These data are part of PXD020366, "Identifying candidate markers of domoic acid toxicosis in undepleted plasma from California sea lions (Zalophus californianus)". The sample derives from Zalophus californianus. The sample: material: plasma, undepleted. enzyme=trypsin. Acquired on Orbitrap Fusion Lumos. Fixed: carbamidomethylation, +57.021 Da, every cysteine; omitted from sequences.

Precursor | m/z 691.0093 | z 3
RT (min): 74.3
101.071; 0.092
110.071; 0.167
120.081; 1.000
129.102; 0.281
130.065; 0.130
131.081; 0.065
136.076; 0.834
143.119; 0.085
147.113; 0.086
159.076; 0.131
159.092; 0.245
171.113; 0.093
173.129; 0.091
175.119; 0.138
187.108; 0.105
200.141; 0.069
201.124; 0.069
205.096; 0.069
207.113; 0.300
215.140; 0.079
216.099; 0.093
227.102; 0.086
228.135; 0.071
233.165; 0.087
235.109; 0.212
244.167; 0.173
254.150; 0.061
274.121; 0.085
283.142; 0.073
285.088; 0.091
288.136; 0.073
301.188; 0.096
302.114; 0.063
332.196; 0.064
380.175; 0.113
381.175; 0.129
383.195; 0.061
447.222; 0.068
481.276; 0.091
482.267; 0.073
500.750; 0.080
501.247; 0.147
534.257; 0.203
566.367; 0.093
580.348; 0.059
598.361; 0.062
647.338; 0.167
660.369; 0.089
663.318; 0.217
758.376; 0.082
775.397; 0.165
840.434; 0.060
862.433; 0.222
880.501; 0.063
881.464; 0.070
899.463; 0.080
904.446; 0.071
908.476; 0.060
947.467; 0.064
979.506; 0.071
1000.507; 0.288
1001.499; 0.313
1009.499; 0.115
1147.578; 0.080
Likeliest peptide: QVATVVWDYFSQLSDNAK
How sure: confident, 99%
Elemental formula: C94H139N23O30
Calculated mass: 2070.0058 Da
Error: +0.1 ppm
Intensity explained: 59%
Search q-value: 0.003
Taxon: Zalophus californianus
Measured neutral mass: 2070.006 Da
Residues whose order the peaks leave open: Q1-V2, A3-V6, W7-D8, N16-A17
Annotation:
  101.071 a1
  120.081 immonium F
  129.102 y1-H2O
  136.076 immonium Y
  143.119 internal VA-CO
  147.113 y1
  159.092 immonium W
  171.113 internal VA
  200.141 a2
  201.124 y2-NH3
  207.113 internal FS-CO
  216.099 internal SQ
  228.135 b2
  235.109 internal FS
  274.121 internal WD-CO
  302.114 internal WD
  332.196 y3
  383.195 b4-NH3
  447.222 y4
  481.276 b5-H2O
  482.267 b5-NH3
  534.257 y5
  580.348 b6-H2O
  598.361 b6
  647.338 y6
  758.376 y7-NH3
  775.397 y7
  862.433 y8
  881.464 b8-H2O
  899.463 b8
  1009.499 y9